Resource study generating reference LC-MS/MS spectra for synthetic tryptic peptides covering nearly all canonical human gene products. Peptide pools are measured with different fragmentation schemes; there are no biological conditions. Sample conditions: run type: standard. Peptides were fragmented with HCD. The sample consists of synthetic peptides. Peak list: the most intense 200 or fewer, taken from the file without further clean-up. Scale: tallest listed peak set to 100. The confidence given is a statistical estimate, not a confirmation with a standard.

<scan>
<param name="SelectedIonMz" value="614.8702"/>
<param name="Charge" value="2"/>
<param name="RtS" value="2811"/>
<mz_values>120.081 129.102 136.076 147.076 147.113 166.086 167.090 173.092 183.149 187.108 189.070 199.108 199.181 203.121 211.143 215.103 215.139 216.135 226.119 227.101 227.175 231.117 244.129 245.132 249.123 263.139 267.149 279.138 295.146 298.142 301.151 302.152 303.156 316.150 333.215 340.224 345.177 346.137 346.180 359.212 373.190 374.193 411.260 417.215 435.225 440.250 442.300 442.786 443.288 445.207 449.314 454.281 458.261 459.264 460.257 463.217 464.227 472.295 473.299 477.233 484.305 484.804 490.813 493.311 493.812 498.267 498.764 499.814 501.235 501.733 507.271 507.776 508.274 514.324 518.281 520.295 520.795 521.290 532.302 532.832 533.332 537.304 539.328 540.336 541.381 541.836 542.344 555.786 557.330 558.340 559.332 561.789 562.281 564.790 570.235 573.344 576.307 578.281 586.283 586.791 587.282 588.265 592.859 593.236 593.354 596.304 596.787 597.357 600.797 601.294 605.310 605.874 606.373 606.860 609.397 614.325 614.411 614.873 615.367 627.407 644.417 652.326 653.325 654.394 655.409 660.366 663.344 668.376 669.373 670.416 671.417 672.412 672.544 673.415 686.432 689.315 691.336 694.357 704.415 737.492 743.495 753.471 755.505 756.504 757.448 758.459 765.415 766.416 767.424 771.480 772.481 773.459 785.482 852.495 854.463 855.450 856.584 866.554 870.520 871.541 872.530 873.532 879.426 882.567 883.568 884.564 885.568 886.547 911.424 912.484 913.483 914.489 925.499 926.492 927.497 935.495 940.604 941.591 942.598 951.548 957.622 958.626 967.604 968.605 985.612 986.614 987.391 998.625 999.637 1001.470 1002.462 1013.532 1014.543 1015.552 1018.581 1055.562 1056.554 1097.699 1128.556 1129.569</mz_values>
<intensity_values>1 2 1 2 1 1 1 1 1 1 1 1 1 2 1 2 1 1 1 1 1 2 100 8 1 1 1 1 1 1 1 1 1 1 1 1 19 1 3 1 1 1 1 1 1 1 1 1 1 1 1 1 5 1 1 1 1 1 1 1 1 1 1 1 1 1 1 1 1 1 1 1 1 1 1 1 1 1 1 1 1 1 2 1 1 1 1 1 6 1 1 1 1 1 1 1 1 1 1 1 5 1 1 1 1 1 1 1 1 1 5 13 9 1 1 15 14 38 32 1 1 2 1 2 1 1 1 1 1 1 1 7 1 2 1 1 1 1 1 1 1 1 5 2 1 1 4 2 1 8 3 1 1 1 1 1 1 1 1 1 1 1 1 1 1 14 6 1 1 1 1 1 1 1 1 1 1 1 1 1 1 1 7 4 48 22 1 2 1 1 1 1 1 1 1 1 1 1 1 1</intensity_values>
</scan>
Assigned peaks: 147.076 y1 | 244.129 y2 | 345.177 y3 | 458.261 y4 | 557.330 y5 | 670.416 y6 | 757.448 y7 | 998.625 y9 | 499.814 y9²⁺ | 1097.699 y10 | 231.117 b2 | 359.212 b3 | 472.295 b4 | 559.332 b5 | 672.412 b6 | 771.480 b7 | 884.564 b8 | 442.786 b8²⁺ | 985.612 b9 | 493.311 b9²⁺ | 541.836 b10²⁺ | 226.119 y2-H2O | 227.101 y2-NH3 | 440.250 y4-H2O | 490.813 y9-H2O²⁺ | 454.281 b4-H2O | 753.471 b7-H2O | 866.554 b8-H2O | 967.604 b9-H2O | 484.305 b9-H2O²⁺ | 532.832 b10-H2O²⁺ | 203.121 a2 | 644.417 a6 | 957.622 a9 | 614.873 p²⁺ | 199.108 int. TP | 215.139 int. LT | 411.260 int. VLTP | 442.300 int. KLSI | 245.132 y2 M+1 | 346.180 y3 M+1 | 443.288 b8²⁺ M+1 | 459.264 y4 M+1 | 473.299 b4 M+1 | 484.804 b9-H2O²⁺ M+1 | 493.812 b9²⁺ M+1 | 533.332 b10-H2O²⁺ M+1 | 671.417 y6 M+1 | 673.415 b6 M+1 | 772.481 b7 M+1 | 885.568 b8 M+1 | 958.626 a9 M+1 | 968.605 b9-H2O M+1 | 986.614 b9 M+1
Sequence: MVKLSIVLTPQ, 0.99
Elemental formula: C56H101N13O15S | Precursor error: -0.2 ppm | Explained intensity: 64% | Precursor neutral mass: 1227.726 Da